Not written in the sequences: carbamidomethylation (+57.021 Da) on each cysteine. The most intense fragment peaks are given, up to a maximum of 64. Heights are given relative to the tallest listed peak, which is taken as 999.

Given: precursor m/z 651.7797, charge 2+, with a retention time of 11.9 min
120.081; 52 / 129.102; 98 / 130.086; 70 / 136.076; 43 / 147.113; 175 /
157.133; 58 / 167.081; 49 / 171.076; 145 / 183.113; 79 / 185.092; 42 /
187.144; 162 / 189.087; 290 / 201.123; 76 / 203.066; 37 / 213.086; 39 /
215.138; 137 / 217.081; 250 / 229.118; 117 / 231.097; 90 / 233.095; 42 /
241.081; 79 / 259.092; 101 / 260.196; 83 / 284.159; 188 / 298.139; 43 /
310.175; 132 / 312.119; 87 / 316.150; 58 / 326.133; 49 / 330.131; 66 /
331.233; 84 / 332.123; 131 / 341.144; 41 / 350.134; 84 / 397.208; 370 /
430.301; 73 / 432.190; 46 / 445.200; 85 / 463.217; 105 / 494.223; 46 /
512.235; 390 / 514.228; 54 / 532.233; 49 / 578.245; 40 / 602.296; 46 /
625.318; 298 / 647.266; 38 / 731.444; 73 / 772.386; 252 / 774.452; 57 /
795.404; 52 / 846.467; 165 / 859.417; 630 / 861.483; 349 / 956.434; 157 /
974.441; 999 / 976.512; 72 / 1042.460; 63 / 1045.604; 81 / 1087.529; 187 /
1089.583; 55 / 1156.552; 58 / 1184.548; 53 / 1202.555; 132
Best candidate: EMSCCLFDLK
ID confidence: 0.90
Mods: only the fixed ones | Formula: C54H87N13O18S3 | Theoretical neutral mass: 1301.5454 Da | Error: -0.4 ppm | Explained intensity: 8% | Residues whose order the peaks leave open: E1-M2, S3-C4, C5-D8
Peak identities: imm(F) at 120.08, y1-18 at 129.10, y1-17 at 130.09, y1 at 147.11, a2 at 233.10, y2 at 260.20, y9-18^2 at 578.25, y6 at 795.40, y8 at 1042.46

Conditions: The digestion used trypsin. The instrument was Orbitrap Fusion Lumos.